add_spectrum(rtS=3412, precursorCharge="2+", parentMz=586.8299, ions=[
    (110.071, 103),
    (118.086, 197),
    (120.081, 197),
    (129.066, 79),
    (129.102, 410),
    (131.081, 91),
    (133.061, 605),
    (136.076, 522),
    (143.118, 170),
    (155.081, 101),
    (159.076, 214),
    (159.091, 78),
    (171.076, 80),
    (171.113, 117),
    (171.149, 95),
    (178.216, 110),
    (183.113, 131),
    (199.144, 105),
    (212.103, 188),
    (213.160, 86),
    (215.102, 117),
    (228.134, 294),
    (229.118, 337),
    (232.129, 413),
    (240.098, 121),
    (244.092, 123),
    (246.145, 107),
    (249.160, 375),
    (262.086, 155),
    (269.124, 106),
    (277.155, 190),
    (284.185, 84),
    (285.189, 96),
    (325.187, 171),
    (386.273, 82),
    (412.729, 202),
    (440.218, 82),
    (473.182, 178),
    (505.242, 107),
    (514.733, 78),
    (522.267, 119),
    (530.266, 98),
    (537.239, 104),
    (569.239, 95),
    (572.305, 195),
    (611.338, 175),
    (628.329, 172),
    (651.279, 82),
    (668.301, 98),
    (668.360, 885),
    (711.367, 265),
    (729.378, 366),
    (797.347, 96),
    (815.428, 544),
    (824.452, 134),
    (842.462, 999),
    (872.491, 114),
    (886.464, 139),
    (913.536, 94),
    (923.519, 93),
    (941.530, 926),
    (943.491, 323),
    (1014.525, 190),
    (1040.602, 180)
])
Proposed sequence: KEVGDVTIVVN
How sure: 99%
Molecular formula: C51H89N13O18
Calculated monoisotopic mass: 1171.6449 Da
Backbone bonds with an ion: 5 of 10
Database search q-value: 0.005
Protein match: 17-beta-hydroxysteroid dehydrogenase 13 (HSD17B13, Q7Z5P4)
Protein positions: 109-119
Species: Homo sapiens
Identified fragments: 842.46 is b8, 941.53 is b9, 133.06 is y1, 232.13 is y2, 729.38 is b7, 711.37 is b7-H2O, 412.73 is b8-H2O++, 1040.60 is b10, 628.33 is b6, 824.45 is b8-H2O, 215.10 is y2-NH3, 913.54 is a9, 923.52 is b9-H2O

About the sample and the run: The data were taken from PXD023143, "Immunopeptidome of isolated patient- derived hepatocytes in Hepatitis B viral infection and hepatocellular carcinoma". Sample from Homo sapiens. Conditions of this sample: extract: HLA-I bound peptides (immunoprecipitation). Which protease was used? None; the peptides were measured undigested. Measured on Orbitrap Fusion Lumos (HCD).